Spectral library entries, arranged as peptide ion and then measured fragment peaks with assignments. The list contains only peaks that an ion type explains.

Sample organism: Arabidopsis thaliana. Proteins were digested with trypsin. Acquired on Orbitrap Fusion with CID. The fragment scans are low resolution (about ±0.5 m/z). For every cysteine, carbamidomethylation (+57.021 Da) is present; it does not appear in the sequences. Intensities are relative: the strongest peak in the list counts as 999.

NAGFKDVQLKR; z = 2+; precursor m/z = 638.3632
186.1	42	b2
243.0	31	b3
390.2	48	b4
544.4	45	y4
545.8	349	y9++
581.3	297	y10++
615.4	65	b6-H2O
616.2	82	b6-NH3
629.8	999	parent-H2O++
643.4	133	y5
644.5	59	y5 isotope
758.4	271	y6
759.4	53	y6 isotope
886.5	260	y7
887.5	74	y7 isotope
973.6	62	b9
1090.6	39	y9
1101.5	102	b10
1102.7	37	b10 isotope
Certainty: firm, 99%

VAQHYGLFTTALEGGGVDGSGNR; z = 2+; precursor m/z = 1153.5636
490.3	728	y5
875.4	789	y10
916.6	410	b8
1004.5	888	y11
1099.5	420	y12-H2O
1188.5	405	y13
1537.7	928	y16
1707.8	838	y18
1816.9	932	b18
1871.0	999	y19
Certainty: firm, 99%

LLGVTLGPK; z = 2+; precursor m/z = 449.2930
199.2	270	a2
227.1	235	b2
383.2	40	b4
440.1	125	parent-H2O++
515.3	30	y5
671.4	999	y7
672.4	332	y7 isotope
Certainty: good, 95%

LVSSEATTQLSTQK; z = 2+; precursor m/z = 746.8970
463.3	370	y4
498.2	270	b5-H2O
576.3	234	y5
641.1	319	y12++
704.5	202	y6
737.8	999	parent-H2O++
906.3	363	y8
977.4	226	y9
1280.6	185	y12
Certainty: firm, 99%

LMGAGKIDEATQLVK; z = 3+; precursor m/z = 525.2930
187.2	677	b4++
217.1	999	a2
245.1	686	b2
588.5	295	y5
636.9	277	y12++
730.9	526	y14++
Certainty: good, 95%